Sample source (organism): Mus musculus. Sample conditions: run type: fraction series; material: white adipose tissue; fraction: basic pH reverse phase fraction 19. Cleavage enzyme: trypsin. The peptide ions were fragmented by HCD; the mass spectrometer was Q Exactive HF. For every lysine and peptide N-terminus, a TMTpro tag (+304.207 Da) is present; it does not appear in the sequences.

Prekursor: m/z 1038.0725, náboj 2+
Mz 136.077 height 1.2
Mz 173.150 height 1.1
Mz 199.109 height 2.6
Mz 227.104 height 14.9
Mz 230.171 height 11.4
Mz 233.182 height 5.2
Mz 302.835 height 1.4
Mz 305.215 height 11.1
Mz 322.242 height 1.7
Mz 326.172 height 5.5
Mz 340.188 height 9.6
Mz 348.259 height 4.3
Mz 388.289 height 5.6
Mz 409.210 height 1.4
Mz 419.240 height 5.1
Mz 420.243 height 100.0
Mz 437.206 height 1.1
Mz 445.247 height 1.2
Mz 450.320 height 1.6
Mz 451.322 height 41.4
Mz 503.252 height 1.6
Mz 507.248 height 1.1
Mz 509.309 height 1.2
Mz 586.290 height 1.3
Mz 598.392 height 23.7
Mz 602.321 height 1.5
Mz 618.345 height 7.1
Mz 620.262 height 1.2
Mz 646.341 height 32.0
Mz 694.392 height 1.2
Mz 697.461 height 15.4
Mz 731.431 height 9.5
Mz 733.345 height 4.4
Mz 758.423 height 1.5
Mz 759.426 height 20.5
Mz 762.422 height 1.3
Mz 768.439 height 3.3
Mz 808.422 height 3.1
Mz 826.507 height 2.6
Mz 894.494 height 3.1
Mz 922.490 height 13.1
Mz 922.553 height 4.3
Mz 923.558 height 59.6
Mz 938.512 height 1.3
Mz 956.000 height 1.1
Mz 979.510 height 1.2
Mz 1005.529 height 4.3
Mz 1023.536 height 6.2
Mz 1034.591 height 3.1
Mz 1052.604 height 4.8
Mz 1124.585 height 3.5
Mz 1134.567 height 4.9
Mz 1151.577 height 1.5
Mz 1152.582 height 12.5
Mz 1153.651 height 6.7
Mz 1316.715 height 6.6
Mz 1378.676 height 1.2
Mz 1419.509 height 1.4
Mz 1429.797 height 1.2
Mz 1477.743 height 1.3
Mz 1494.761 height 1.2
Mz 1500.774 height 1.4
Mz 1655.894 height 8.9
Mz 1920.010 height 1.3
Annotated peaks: [(136.077, "imm. Y"), (199.109, "internal-PE-CO"), (227.104, "internal-PE"), (305.215, "whole tag"), (326.172, "internal-PEV"), (340.188, "internal-PEI"), (420.243, "b1"), (451.322, "y1"), (503.252, "internal-PEIY"), (507.248, "internal-EIYT"), (598.392, "y2"), (618.345, "a3"), (646.341, "b3"), (697.461, "y3"), (731.431, "a4"), (733.345, "internal-PEIYTE"), (759.426, "b4"), (826.507, "y4"), (894.494, "a5"), (922.490, "b5"), (923.558, "y5"), (1005.529, "b6-H2O"), (1023.536, "b6"), (1034.591, "y6-H2O"), (1052.604, "y6"), (1124.585, "a7"), (1134.567, "b7-H2O"), (1152.582, "b7"), (1153.651, "y7"), (1316.715, "y8"), (1378.676, "b9"), (1429.797, "y9"), (1477.743, "b10"), (1655.894, "y11")]
Interpretation: DPEIYTEPEVFK
ID confidence: confident, 99%
Mods: only the fixed ones
Intensity explained: 86%
Protein: Prostacyclin synthase (Ptgis, O35074)
Protein positions: 395-406